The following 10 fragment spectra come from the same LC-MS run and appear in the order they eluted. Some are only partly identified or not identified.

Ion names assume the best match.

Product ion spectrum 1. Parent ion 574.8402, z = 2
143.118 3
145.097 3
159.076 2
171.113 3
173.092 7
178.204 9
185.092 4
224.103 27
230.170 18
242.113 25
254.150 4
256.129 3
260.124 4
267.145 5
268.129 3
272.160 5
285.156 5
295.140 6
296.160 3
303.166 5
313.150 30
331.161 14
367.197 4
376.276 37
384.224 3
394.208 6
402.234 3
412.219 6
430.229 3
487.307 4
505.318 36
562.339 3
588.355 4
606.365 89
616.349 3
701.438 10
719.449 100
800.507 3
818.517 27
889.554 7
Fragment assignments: internal AV-CO (143.12), internal TA-CO (145.10), b2 (159.08), internal AV (171.11), internal TA (173.09), cleaved tag (230.17), b3-H2O (242.11), internal TAV-H2O (254.15), b3 (260.12), internal TAV (272.16), a4 (303.17), b4-H2O (313.15), b4 (331.16), y1 (376.28), a5 (402.23), b5-H2O (412.22), b5 (430.23), y2-H2O (487.31), y2 (505.32), y3-H2O (588.36), y3 (606.37), y4-H2O (701.44), y4 (719.45), y5-H2O (800.51), y5 (818.52), y6 (889.55)
Rank 1: GTTAVLTEK[TMT6plex], probability 0.99

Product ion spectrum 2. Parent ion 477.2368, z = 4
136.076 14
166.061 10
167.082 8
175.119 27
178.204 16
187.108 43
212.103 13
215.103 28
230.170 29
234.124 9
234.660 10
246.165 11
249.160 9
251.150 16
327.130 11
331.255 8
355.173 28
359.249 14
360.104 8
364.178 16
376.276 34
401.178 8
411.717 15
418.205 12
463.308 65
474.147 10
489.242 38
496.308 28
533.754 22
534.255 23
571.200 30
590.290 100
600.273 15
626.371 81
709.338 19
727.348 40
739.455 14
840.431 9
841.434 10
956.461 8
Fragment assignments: y1 (175.12), internal PN (212.10), cleaved tag (230.17), internal IH (251.15), internal PND (327.13), y6-H2O^2 (355.17), internal DED (360.10), y6^2 (364.18), y3-NH3 (401.18), b5^2 (411.72), y3 (418.21), internal NDED (474.15), y4 (489.24), b2 (496.31), b7^2 (533.75), b7^2 iso1 (534.26), internal PNDED (571.20), y5 (590.29), y10^2 (600.27), y6 (727.35), y7 (840.43)
Rank 1: [TMT6plex]-LH[Oxidation]PNDEDIHTANER, probability 0.45

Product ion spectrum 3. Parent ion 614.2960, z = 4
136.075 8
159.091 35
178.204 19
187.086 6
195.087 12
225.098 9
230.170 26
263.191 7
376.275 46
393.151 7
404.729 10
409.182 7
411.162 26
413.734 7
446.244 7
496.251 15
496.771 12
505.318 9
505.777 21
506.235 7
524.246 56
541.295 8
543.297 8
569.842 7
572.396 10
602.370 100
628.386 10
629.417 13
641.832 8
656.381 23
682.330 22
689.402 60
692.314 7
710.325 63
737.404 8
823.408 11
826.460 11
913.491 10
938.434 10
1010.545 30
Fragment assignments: imm(W) (159.09), b2 (195.09), internal SH (225.10), cleaved tag (230.17), y1 (376.28), b4-H2O (393.15), y5-H2O^2 (404.73), internal PSHS (409.18), b4 (411.16), y5^2 (413.73), a5 (496.25), y7-H2O^2 (496.77), y2 (505.32), y7^2 (505.78), b5-H2O (506.24), b5 (524.25), y8^2 (541.30), y3 (602.37), y10^2 (641.83), a6 (682.33), y4 (689.40), b6-H2O (692.31), b6 (710.33), b7 (823.41), y5 (826.46), y6 (913.49), b8 (938.43), y7 (1010.55)
Rank 1: HGTDLWIDSM[Oxidation]NSAPSHSPEK[TMT6plex], probability 0.99

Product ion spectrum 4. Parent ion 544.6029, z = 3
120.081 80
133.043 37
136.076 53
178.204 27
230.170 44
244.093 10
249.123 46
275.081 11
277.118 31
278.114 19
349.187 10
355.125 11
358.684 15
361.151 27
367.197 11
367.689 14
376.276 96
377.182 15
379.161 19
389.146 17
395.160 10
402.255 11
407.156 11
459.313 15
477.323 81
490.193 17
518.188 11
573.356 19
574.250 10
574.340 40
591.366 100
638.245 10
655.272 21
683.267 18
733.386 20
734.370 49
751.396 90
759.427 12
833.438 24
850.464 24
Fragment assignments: imm(F) (120.08), imm(C(cam)) (133.04), imm(Y) (136.08), cleaved tag (230.17), internal EGG (244.09), a2 (249.12), internal C[Carbamidomethyl]N (275.08), b2 (277.12), internal GGY (278.11), y4-H2O^2 (367.20), y4-NH3^2 (367.69), y1 (376.28), internal GGYV (377.18), internal EGGY (407.16), y2-H2O (459.31), y2 (477.32), y3-H2O (573.36), y3-NH3 (574.34), y3 (591.37), a6 (655.27), b6 (683.27), y4-H2O (733.39), y4-NH3 (734.37), y4 (751.40), y5-NH3 (833.44), y5 (850.46)
Rank 1: FEEGGYVVC[Carbamidomethyl]NTK[TMT6plex], probability 0.99

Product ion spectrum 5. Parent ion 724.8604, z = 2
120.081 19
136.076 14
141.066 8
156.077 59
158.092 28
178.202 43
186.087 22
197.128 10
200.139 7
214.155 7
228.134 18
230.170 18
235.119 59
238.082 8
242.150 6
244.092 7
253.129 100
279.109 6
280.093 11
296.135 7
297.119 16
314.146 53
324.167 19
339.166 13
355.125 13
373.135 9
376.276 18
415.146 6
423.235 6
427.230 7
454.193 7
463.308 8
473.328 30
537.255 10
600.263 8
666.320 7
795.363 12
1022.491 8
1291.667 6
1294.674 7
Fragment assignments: y1 (156.08), a2 (158.09), b2 (186.09), internal LN-CO (200.14), internal QL-CO (214.16), internal LN (228.13), y2-H2O (235.12), internal QL (242.15), internal QD (244.09), y2 (253.13), b3-H2O (296.14), b3-NH3 (297.12), b3 (314.15), y3 (324.17), internal EQD-H2O (355.13), internal EQD (373.14), y4 (423.24), b4 (427.23), y6 (666.32), y7 (795.36), y9 (1022.49)
Rank 1: NAQLNIEQDVAPH, probability 0.99

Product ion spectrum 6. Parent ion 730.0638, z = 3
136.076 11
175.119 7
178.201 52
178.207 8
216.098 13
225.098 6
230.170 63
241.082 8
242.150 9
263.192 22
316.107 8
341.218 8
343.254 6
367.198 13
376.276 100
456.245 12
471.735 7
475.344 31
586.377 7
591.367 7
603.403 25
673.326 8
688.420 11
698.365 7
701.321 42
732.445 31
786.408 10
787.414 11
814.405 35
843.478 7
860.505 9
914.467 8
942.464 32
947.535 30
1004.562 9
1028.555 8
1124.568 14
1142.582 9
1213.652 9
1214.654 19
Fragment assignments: internal SQ (216.10), cleaved tag (230.17), internal LQ (242.15), y1 (376.28), b8^2 (471.74), y2 (475.34), y3-NH3 (586.38), y3 (603.40), a6 (673.33), b6 (701.32), y4 (732.45), a7 (786.41), b7 (814.41), y5-NH3 (843.48), y5 (860.51), a8 (914.47), b8 (942.46), y6 (947.54), b10-H2O (1124.57), b10 (1142.58)
Rank 1: QRDETALQLSVSQEQVK[TMT6plex], probability 0.99

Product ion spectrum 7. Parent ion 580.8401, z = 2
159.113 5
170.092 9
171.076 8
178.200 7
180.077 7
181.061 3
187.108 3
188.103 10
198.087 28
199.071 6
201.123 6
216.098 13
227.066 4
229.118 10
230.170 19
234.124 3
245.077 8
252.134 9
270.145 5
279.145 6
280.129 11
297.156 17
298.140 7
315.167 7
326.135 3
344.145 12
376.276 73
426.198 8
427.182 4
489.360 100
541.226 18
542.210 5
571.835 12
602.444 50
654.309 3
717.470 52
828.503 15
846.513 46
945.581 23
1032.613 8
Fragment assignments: internal SV-CO (159.11), internal SV (187.11), a2 (188.10), b2-H2O (198.09), b2-NH3 (199.07), internal VE-CO (201.12), b2 (216.10), internal ED-H2O (227.07), internal VE (229.12), cleaved tag (230.17), internal ED (245.08), b3-H2O (297.16), b3-NH3 (298.14), b3 (315.17), internal VED-H2O (326.14), internal VED (344.15), y1 (376.28), b4-H2O (426.20), b4-NH3 (427.18), y2 (489.36), b5-H2O (541.23), b5-NH3 (542.21), prec-H2O^2 (571.84), y3 (602.44), b6-H2O (654.31), y4 (717.47), y5-H2O (828.50), y5 (846.51), y6 (945.58), y7 (1032.61)
Rank 1: QSVEDILK[TMT6plex], probability 0.99

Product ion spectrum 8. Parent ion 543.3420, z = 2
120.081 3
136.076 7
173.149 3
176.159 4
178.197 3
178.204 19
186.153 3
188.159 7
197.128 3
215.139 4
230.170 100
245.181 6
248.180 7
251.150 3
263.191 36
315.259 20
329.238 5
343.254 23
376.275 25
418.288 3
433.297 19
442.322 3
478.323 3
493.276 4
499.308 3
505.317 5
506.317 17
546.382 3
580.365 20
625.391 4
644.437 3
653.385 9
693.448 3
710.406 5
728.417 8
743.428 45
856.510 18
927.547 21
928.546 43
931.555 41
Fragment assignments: none
Rank 1: no confident match

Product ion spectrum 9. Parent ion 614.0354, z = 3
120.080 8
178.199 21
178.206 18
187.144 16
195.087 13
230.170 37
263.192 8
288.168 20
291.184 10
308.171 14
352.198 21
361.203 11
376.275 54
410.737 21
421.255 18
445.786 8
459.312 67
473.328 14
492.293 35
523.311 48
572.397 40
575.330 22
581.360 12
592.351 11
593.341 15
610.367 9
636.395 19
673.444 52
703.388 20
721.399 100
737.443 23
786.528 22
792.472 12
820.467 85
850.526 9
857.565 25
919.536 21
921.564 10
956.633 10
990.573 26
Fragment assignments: b2 (195.09), cleaved tag (230.17), b6-H2O^2 (288.17), b3 (308.17), b7-H2O^2 (352.20), b7^2 (361.20), y1 (376.28), b8^2 (410.74), b4 (421.26), y2-CH4SO (459.31), b5 (492.29), y2 (523.31), y3-CH4SO (572.40), b6-H2O (575.33), b6 (593.34), y3 (636.40), y4-CH4SO (673.44), b7-H2O (703.39), b7 (721.40), y4 (737.44), y5-CH4SO (786.53), a8 (792.47), b8 (820.47), y5 (850.53), y6-CH4SO (857.57), b9 (919.54), y6 (921.56), y7-CH4SO (956.63), b10 (990.57)
Rank 1: HGILATQVVALTLM[Oxidation]K[TMT6plex], probability 0.99

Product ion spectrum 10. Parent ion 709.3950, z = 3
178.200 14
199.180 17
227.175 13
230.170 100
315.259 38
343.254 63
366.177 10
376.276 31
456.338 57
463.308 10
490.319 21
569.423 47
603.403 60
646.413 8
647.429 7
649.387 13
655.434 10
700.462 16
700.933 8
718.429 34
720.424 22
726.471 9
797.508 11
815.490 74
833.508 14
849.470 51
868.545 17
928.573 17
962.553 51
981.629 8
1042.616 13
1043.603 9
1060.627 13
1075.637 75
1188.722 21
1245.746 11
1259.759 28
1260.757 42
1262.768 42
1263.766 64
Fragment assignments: a2 (199.18), b2 (227.18), cleaved tag (230.17), y1 (376.28), y2 (463.31), y3 (649.39), y4 (720.42), y5 (833.51)
Rank 1: LIALSIDSVEDHLAWSK[TMT6plex], probability 0.90

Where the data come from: The origin of the sample is Mus musculus. Liver lysed in 8 M urea/TEAB, digested with LysC and trypsin, TMT 10-plex labelled, basic pH reverse-phase fractionation into 24 fractions, each run 2 h on Easy nLC 1200 with Orbitrap Fusion Lumos, HCD MS2. The sample: run type: fraction series; material: liver; genotype: Hlcs floxed; time: 24 h fasted; tmt mix: eGFP-injected control and iCre-injected Hlcs liver knockout; fraction: 24. Digest: trypsin. Setup: Orbitrap Fusion Lumos, HCD.